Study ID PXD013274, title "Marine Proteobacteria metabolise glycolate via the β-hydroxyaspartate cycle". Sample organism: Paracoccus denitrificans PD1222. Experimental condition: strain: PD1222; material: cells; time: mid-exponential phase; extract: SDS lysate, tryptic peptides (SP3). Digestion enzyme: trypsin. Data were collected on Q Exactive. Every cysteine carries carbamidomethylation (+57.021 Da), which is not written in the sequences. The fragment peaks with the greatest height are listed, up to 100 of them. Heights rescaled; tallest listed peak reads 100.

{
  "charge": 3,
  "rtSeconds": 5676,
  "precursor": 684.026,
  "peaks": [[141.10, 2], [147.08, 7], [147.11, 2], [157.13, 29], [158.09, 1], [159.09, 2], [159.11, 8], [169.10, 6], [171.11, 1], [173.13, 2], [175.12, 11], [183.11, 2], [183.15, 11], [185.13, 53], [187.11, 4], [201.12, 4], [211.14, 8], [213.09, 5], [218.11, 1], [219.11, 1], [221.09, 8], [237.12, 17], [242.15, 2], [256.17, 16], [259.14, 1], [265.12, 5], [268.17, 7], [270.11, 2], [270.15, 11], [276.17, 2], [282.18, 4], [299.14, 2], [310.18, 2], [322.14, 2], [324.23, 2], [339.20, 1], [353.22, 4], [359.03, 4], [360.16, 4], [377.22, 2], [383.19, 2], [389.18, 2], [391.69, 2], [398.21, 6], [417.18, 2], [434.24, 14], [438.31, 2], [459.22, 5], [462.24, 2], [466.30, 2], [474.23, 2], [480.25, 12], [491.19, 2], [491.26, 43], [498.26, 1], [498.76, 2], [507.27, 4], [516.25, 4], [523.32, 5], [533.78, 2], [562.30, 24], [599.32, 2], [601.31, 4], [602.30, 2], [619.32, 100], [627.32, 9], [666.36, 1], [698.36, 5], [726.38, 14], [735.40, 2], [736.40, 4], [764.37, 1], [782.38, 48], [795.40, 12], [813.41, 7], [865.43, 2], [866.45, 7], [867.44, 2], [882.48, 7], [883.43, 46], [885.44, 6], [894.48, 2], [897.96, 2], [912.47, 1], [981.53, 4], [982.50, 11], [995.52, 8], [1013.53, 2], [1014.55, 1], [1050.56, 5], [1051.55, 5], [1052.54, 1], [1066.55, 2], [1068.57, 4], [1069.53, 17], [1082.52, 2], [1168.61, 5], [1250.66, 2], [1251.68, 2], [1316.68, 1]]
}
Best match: ALAPLGPDFVSVTYGAGGTTR (very high)
Formula: C92H144N24O29
Monoisotopic mass: 2049.0531 Da
Share of listed intensity explained: 79%
Backbone bonds with an ion: 18 of 20
From protein: Methylenetetrahydrofolate reductase (Pden_2319, A1B4G6)
Taxon: Paracoccus denitrificans
Observed mass: 2049.056 Da
Residues the ladder does not order: A1-L2, P7-D8
Fragment matches: 175.12 [y1], 276.17 [y2], 377.22 [y3], 434.24 [y4], 491.26 [y5], 562.30 [y6], 619.32 [y7], 782.38 [y8], 391.69 [y8^2], 883.43 [y9], 982.50 [y10], 1069.53 [y11], 1168.61 [y12], 764.37 [y15^2], 897.96 [y18^2], 185.13 [b2], 256.17 [b3], 353.22 [b4], 466.30 [b5], 523.32 [b6], 735.40 [b8], 882.48 [b9], 1068.57 [b11], 158.09 [y1-17], 259.14 [y2-17], 474.23 [y5-17], 601.31 [y7-18], 602.30 [y7-17], 1050.56 [b11-18], 157.13 [a2], 438.31 [a5], 141.10 [internal-AP-28], 159.11 [internal-VS-28], 169.10 [internal-AP], 171.11 [internal-LG], 173.13 [internal-VT-28], 183.11 [internal-VT-18], 183.15 [internal-PL-28], 187.11 [internal-VS], 201.12 [internal-VT], 211.14 [internal-PL], 213.09 [internal-PD], 221.09 [internal-YG], 237.12 [internal-TY-28], 265.12 [internal-TY], 268.17 [internal-PLG], 270.11 [internal-GPD], 282.18 [internal-LAP], 322.14 [internal-TYG], 339.20 [internal-APLG], 360.16 [internal-PDF], 417.18 [internal-GPDF], 459.22 [internal-PDFV], 480.25 [internal-PLGPD], 627.32 [internal-PLGPDF]